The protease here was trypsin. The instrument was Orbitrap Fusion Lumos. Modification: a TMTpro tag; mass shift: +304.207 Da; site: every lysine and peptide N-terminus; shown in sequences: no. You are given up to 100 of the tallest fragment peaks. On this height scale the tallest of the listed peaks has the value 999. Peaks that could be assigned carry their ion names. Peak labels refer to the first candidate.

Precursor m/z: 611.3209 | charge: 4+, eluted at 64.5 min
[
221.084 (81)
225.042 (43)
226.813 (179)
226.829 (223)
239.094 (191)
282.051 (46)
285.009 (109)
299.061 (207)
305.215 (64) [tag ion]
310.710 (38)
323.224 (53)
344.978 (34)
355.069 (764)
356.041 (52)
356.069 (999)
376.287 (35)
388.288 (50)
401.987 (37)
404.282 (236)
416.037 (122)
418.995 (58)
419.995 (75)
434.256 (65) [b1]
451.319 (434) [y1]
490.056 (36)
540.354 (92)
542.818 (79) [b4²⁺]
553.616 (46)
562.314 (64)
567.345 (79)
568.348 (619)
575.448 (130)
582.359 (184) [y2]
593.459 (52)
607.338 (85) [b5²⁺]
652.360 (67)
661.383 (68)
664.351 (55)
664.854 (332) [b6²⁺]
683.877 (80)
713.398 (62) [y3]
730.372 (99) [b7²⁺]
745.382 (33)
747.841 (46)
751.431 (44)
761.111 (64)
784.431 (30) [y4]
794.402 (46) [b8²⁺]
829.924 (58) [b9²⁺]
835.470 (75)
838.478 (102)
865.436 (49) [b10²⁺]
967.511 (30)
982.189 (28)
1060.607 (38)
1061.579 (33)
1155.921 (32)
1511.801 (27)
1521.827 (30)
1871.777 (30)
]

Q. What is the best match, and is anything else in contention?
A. EMSKEDMQAAMMK (prob. 99%)

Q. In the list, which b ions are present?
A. b1, b4, b5, b6, b7, b8, b9 and b10.

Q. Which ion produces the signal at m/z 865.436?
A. m/z 865.436 is assigned as b10²⁺, that is, the first 10 residues (EMSKEDMQAA), charge 2+.

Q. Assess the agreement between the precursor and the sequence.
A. Theory gives m/z 611.3225; the error is then -2.6 ppm.

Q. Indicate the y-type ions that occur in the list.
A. y1, y2, y3 and y4.